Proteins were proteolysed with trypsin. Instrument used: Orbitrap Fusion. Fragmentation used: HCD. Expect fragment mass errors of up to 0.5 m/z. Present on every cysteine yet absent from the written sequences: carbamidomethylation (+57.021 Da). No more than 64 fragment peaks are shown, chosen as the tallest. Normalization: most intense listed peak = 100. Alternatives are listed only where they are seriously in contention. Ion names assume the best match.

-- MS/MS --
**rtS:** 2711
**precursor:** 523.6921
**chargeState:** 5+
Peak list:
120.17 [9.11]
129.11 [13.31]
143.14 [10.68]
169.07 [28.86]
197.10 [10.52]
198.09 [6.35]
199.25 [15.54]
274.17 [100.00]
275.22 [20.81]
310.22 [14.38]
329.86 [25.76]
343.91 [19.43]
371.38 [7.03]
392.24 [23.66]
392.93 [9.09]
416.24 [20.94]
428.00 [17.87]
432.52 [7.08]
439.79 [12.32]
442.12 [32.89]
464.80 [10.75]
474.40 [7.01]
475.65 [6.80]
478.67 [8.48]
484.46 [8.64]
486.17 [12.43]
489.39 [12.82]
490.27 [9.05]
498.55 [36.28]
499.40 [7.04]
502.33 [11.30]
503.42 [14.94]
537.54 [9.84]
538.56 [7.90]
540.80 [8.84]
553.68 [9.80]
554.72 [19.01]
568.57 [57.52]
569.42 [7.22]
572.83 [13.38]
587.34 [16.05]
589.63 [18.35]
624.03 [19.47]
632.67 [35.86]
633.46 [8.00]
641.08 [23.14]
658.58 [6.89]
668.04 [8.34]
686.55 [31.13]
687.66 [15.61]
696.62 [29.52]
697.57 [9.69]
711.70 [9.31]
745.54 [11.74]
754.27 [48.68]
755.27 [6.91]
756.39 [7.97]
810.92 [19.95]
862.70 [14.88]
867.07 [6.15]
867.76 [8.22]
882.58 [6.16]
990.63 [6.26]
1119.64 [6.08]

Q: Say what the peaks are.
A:
- y2, 274.17
- y10 2+, 568.57
- y11 2+, 632.67
- y12 2+, 668.04
- y13 2+, 696.62
- y13 3+, 464.80
- y14 2+, 754.27
- y16 2+, 867.07
- b4 2+, 197.10
- b6, 587.34
- b7, 686.55
- b7 2+, 343.91
- b8 2+, 392.24
- b9, 882.58
- b9 2+, 442.12
- b10 2+, 498.55
- b13 2+, 641.08
- a5, 502.33
- y7 2+ or y12-H2O 3+, 439.79
- y8 2+ or b10-H2O 2+, 489.39
- y15 3+ or b17-H2O 3+, 540.80
- b7 M+1, 687.66

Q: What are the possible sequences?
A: IAHAHGVPVLLDGAQSAVHRPVDVR [high, 99%]